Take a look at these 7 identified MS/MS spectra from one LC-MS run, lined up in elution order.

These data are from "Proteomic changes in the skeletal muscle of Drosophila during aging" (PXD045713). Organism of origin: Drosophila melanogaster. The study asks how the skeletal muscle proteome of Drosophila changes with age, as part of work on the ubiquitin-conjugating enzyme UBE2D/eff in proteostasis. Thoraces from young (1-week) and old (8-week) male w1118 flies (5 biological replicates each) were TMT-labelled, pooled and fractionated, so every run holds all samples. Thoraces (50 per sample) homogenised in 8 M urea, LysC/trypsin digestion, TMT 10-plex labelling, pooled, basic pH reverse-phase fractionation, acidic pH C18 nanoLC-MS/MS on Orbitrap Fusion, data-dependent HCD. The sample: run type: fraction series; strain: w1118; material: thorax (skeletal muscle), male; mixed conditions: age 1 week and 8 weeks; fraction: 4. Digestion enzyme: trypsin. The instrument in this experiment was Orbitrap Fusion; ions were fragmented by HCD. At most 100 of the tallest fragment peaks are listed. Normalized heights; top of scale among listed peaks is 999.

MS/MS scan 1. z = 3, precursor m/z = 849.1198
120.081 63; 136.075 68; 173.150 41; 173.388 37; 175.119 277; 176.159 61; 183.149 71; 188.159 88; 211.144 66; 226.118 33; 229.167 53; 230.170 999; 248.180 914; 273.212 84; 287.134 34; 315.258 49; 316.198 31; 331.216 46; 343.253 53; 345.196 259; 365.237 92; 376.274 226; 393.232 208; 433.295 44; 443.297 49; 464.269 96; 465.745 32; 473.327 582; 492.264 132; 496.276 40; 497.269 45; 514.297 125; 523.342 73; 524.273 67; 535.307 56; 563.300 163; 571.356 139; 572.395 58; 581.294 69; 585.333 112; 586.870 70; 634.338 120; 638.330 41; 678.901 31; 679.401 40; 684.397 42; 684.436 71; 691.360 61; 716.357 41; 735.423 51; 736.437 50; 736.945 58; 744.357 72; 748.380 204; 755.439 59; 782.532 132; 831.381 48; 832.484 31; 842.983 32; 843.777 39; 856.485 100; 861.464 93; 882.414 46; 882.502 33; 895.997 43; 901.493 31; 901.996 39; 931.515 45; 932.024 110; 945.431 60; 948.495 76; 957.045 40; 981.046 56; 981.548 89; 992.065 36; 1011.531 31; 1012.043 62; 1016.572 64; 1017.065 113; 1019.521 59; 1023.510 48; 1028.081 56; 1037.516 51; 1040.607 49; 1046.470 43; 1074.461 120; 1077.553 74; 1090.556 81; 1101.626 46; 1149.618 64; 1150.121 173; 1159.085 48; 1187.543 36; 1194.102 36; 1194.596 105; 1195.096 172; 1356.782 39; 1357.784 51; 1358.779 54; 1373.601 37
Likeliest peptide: [+229.1629]-YMGYSNEIGESFRPLVPK[+229.1629]
Confidence in the match: very strong
Protein match: Mitochondrial fission process protein 1 (bs13c01.y1, Q9VX02)
Species: Drosophila melanogaster
Interpreted peaks:
y1: 376.274
y2: 473.327
y3: 572.395
y5: 782.532
y8++: 586.870
y11++: 736.437
y14++: 901.493
b1: 393.232
b2: 524.273
b3: 581.294
b4: 744.357
b5: 831.381
b6: 945.431
b13++: 882.414
a1: 365.237
a2: 496.276
a4: 716.357
imm(F): 120.081
imm(Y): 136.075
cleaved tag: 230.170
y11++ isotope: 736.945
y14++ isotope: 901.996

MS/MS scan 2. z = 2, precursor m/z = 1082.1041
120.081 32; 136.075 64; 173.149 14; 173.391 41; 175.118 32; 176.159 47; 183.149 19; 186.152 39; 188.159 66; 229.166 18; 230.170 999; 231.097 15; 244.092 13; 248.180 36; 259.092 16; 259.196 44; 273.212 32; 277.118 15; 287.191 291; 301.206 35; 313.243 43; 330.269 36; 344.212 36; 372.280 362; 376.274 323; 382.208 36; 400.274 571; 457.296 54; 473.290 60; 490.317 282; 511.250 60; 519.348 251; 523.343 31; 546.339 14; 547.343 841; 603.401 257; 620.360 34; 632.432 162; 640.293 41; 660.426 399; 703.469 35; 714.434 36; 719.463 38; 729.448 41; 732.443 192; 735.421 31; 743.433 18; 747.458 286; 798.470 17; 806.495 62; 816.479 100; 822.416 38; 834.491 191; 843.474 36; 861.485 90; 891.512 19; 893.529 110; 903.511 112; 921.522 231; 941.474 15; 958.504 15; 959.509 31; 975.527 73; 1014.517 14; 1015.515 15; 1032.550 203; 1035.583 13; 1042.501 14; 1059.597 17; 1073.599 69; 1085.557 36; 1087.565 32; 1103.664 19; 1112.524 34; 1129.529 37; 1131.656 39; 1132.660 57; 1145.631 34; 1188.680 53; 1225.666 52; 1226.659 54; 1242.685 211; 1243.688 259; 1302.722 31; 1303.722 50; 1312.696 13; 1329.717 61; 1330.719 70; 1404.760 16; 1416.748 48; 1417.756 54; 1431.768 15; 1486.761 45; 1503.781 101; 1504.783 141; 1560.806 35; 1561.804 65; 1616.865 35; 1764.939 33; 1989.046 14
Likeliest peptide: [+229.1629]-GLFISSSPLGNEELNK[+229.1629]
Confidence in the match: very strong
Protein match: Rab proteins geranylgeranyltransferase component A (Rep, Q9V8W3)
Species: Drosophila melanogaster
Interpreted peaks:
y1: 376.274
y2: 490.317
y3: 603.401
y4: 732.443
y5: 861.485
y6: 975.527
y7: 1032.550
y8: 1145.631
y9: 1242.685
y10: 1329.717
y11: 1416.748
y12: 1503.781
y13: 1616.865
b1: 287.191
b2: 400.274
b3: 547.343
b4: 660.426
b5: 747.458
b6: 834.491
b7: 921.522
b9: 1131.656
b10: 1188.680
b11: 1302.722
b12: 1431.768
b13: 1560.806
y2-NH3: 473.290
y4-H2O: 714.434
y5-H2O: 843.474
y6-NH3: 958.504
y7-NH3: 1015.515
y9-NH3: 1225.666
y10-NH3: 1312.696
y12-NH3: 1486.761
b5-H2O: 729.448
b6-H2O: 816.479
b7-H2O: 903.511
a1: 259.196
a2: 372.280
a3: 519.348
a4: 632.432
a5: 719.463
a6: 806.495
a7: 893.529
a9: 1103.664
parent-NH3++: 1073.599
EE-CO internal: 231.097
NE internal: 244.092
EE internal: 259.092
PLGN internal: 382.208
PLGNE internal: 511.250
PLGNEE internal: 640.293
imm(F): 120.081
cleaved tag: 230.170
y9-NH3 isotope: 1226.659
y9 isotope: 1243.688
y10 isotope: 1330.719
y11 isotope: 1417.756
y12 isotope: 1504.783
b13 isotope: 1561.804

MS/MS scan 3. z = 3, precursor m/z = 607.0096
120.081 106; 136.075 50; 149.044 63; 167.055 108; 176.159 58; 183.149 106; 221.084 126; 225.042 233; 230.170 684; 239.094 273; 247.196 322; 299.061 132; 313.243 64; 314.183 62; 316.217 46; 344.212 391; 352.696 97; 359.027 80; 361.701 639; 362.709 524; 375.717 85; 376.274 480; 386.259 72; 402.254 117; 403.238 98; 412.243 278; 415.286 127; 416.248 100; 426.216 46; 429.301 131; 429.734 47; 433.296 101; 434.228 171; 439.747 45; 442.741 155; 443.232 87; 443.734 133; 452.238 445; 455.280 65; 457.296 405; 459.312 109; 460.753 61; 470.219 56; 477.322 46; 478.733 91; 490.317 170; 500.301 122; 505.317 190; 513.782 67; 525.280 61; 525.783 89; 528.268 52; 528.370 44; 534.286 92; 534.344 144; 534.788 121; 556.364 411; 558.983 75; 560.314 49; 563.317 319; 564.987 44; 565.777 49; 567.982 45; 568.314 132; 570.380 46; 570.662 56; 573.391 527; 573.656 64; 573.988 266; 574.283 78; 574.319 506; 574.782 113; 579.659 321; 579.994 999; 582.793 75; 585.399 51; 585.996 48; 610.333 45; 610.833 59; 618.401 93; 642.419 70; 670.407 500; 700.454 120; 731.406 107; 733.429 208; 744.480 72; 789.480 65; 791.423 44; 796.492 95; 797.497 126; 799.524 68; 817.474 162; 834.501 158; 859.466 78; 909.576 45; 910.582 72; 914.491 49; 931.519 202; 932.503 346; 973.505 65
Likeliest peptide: [+229.1629]-WFPAQNIDLEK[+229.1629]
Confidence in the match: strong
Protein match: Protein GDAP2 homolog (Gdap2, Q7JUR6)
Species: Drosophila melanogaster
Interpreted peaks:
y1: 376.274
y2: 505.317
y3: 618.401
y4: 733.429
b1: 416.248
b2: 563.317
b4: 731.406
b5: 859.466
b6: 973.505
imm(F): 120.081
cleaved tag: 230.170

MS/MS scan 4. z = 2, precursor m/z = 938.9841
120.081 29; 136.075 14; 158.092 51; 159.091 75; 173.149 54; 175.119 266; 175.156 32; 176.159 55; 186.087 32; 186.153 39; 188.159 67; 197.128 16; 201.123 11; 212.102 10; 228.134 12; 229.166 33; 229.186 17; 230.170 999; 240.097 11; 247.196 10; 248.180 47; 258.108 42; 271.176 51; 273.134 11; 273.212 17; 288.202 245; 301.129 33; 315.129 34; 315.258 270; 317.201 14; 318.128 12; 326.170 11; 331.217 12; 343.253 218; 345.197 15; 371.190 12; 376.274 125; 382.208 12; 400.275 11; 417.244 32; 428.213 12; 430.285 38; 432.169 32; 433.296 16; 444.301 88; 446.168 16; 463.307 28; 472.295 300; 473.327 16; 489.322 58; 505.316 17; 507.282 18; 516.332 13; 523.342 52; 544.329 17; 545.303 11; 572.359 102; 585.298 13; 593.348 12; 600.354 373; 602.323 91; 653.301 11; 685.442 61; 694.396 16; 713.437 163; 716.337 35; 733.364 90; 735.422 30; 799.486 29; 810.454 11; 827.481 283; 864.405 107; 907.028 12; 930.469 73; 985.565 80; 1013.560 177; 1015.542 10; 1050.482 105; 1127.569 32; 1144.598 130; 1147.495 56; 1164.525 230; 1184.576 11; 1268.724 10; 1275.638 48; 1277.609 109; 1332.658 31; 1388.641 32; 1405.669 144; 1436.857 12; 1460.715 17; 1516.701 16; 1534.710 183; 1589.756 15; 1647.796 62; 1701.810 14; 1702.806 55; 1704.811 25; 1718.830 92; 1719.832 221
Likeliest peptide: [+229.1629]-IEQINWMMGQEIR
Confidence in the match: very strong
Protein match: Glyoxylate reductase/hydroxypyruvate reductase (CCG31673, Q9VII9)
Species: Drosophila melanogaster
Interpreted peaks:
y1: 175.119
y2: 288.202
y3: 417.244
y4: 545.303
y5: 602.323
y6: 733.364
y7: 864.405
y8: 1050.482
y9: 1164.525
y10: 1277.609
y11: 1405.669
y12: 1534.710
b1: 343.253
b2: 472.295
b3: 600.354
b4: 713.437
b5: 827.481
b6: 1013.560
b7: 1144.598
b8: 1275.638
b9: 1332.658
b10: 1460.715
b11: 1589.756
y1-NH3: 158.092
y2-NH3: 271.176
y5-NH3: 585.298
y6-NH3: 716.337
y9-NH3: 1147.495
y11-NH3: 1388.641
y12-H2O: 1516.701
b5-NH3: 810.454
b7-NH3: 1127.569
a1: 315.258
a2: 444.301
a3: 572.359
a4: 685.442
a5: 799.486
a6: 985.565
parent-NH3++: 930.469
GQ internal: 186.087
IN internal: 228.134
EQ-H2O internal: 240.097
EQ internal: 258.108
NW-CO internal: 273.134
NW internal: 301.129
GQE internal: 315.129
WM internal: 318.128
EQI internal: 371.190
GQEI internal: 428.213
NWM internal: 432.169
MGQE internal: 446.168
imm(W): 159.091
cleaved tag: 230.170

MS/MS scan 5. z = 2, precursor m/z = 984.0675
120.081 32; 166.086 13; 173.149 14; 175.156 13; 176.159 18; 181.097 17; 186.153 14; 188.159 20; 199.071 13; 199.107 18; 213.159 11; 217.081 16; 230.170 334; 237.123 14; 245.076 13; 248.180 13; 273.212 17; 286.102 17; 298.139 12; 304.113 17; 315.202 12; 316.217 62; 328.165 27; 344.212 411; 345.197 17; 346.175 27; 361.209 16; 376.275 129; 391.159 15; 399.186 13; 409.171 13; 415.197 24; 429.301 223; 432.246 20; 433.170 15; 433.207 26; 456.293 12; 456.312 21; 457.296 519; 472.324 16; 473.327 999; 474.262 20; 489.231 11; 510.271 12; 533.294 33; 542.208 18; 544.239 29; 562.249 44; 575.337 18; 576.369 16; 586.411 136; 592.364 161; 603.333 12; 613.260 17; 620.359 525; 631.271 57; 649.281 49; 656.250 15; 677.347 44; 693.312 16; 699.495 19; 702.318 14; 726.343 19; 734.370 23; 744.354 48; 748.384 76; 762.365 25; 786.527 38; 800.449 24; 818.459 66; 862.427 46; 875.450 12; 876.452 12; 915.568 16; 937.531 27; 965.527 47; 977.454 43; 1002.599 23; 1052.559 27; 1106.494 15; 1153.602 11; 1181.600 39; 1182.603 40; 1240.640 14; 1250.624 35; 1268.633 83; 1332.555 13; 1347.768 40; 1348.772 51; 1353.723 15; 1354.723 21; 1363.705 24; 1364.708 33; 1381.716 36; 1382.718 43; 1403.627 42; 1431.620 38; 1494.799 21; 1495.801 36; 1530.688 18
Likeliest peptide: [+229.1629]-NLYPTFSESIIPK[+229.1629]
Confidence in the match: very strong
Protein match: Muscle-specific protein 300 kDa (Msp300, M9MRD1)
Species: Drosophila melanogaster
Interpreted peaks:
y1: 376.275
y2: 473.327
y3: 586.411
y4: 699.495
y5: 786.527
y6: 915.568
y7: 1002.599
y8++: 575.337
y10: 1347.768
b1: 344.212
b2: 457.296
b3: 620.359
b5: 818.459
b6: 965.527
b7: 1052.559
b8: 1181.600
b9: 1268.633
b10: 1381.716
b11: 1494.799
b3-NH3: 603.333
b5-H2O: 800.449
b9-H2O: 1250.624
b10-H2O: 1363.705
a1: 316.217
a2: 429.301
a3: 592.364
a6: 937.531
a8: 1153.602
a9: 1240.640
a10: 1353.723
PT-H2O internal: 181.097
SE-H2O internal: 199.071
PT internal: 199.107
SE internal: 217.081
SES-H2O internal: 286.102
SES internal: 304.113
PTF-H2O internal: 328.165
PTF internal: 346.175
PTFS internal: 433.207
PTFSE internal: 562.249
PTFSES internal: 649.281
imm(F): 120.081
cleaved tag: 230.170
b8 isotope: 1182.603
y10 isotope: 1348.772
a10 isotope: 1354.723
b10-H2O isotope: 1364.708
b10 isotope: 1382.718
b11 isotope: 1495.801

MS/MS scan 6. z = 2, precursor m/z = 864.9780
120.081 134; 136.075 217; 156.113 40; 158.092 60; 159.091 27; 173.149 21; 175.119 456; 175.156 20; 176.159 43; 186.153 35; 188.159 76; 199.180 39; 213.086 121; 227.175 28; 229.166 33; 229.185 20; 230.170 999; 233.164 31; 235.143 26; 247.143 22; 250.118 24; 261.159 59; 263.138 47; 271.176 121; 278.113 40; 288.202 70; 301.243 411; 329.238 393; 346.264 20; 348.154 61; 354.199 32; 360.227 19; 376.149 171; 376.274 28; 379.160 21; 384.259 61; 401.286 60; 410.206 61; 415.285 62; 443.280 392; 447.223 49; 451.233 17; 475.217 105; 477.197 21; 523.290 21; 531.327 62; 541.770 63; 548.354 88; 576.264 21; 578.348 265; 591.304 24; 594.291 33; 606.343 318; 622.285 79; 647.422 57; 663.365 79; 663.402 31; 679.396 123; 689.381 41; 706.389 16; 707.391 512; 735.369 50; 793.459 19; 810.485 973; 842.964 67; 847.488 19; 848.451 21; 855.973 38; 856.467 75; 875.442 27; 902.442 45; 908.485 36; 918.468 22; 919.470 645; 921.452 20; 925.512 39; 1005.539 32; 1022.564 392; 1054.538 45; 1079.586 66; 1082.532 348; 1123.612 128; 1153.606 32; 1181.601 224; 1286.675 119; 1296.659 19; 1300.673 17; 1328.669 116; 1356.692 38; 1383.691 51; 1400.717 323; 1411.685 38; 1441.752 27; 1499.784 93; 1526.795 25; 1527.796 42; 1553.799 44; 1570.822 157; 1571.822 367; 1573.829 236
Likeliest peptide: [+229.1629]-VNYTPDYVFLLR
Confidence in the match: very strong
Protein match: Clathrin heavy chain (Chc, P29742)
Species: Drosophila melanogaster
Interpreted peaks:
y1: 175.119
y2: 288.202
y3: 401.286
y4: 548.354
y5: 647.422
y6: 810.485
y7: 925.512
y8: 1022.564
y9: 1123.612
y10: 1286.675
y11: 1400.717
b1: 329.238
b2: 443.280
b3: 606.343
b4: 707.391
b6: 919.470
b7: 1082.532
b8: 1181.601
b9: 1328.669
b10: 1441.752
y1-NH3: 158.092
y2-NH3: 271.176
y3-NH3: 384.259
y4-NH3: 531.327
y6-NH3: 793.459
y7-NH3: 908.485
y8-NH3: 1005.539
y11-NH3: 1383.691
b4-H2O: 689.381
b6-NH3: 902.442
a1: 301.243
a2: 415.285
a3: 578.348
a4: 679.396
a7: 1054.538
a8: 1153.606
a9: 1300.673
parent-H2O++: 855.973
parent-NH3++: 856.467
LL-CO internal: 199.180
PD internal: 213.086
LL internal: 227.175
FL-CO internal: 233.164
YV-CO internal: 235.143
VF internal: 247.143
NY-CO internal: 250.118
FL internal: 261.159
YV internal: 263.138
NY internal: 278.113
VFL internal: 360.227
PDY internal: 376.149
NYT internal: 379.160
YVF internal: 410.206
PDYV internal: 475.217
YTPD internal: 477.197
YVFL internal: 523.290
PDYVF internal: 622.285
PDYVFL internal: 735.369
imm(F): 120.081
imm(Y): 136.075
cleaved tag: 230.170

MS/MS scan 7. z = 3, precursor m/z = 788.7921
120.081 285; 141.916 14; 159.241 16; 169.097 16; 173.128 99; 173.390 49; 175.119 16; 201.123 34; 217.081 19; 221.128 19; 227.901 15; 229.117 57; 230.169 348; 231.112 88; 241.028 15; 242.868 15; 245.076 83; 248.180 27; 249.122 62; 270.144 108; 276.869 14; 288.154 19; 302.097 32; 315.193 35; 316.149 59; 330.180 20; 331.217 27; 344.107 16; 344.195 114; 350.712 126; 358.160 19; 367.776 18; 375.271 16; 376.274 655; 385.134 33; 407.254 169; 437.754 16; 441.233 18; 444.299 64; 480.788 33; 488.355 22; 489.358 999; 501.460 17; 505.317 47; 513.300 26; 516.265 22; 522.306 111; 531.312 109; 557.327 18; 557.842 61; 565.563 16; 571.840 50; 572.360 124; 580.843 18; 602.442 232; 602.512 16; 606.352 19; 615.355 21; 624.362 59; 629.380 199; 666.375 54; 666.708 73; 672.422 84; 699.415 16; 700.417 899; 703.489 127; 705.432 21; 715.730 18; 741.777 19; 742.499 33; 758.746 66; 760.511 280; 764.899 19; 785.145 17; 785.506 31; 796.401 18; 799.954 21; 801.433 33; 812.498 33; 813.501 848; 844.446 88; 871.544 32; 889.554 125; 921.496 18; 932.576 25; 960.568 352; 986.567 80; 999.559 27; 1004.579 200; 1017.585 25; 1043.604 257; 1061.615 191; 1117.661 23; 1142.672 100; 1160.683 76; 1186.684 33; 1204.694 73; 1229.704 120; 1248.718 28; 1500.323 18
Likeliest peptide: [+229.1629]-TIQGALFTVSLDEGTILK[+229.1629]
Confidence in the match: strong
Interpreted peaks:
y1: 376.274
y2: 489.358
y3: 602.442
y4: 703.489
y5: 760.511
y6: 889.554
y7: 1004.579
y8: 1117.661
y9: 1204.694
y17++: 1017.585
b1: 331.217
b2: 444.299
b3: 572.360
b4: 629.380
b5: 700.417
b6: 813.501
b7: 960.568
b8: 1061.615
b9: 1160.683
y5-H2O: 742.499
y6-H2O: 871.544
y7-H2O: 986.567
y9-H2O: 1186.684
b8-H2O: 1043.604
b9-H2O: 1142.672
b10-H2O: 1229.704
a5: 672.422
a6: 785.506
a7: 932.576
TV-CO internal: 173.128
TV internal: 201.123
DE-CO internal: 217.081
FT-CO internal: 221.128
LD internal: 229.117
FT-H2O internal: 231.112
DE internal: 245.076
FT internal: 249.122
TVS-H2O internal: 270.144
TVS internal: 288.154
DEG internal: 302.097
SLD internal: 316.149
LDE internal: 358.160
imm(F): 120.081
cleaved tag: 230.169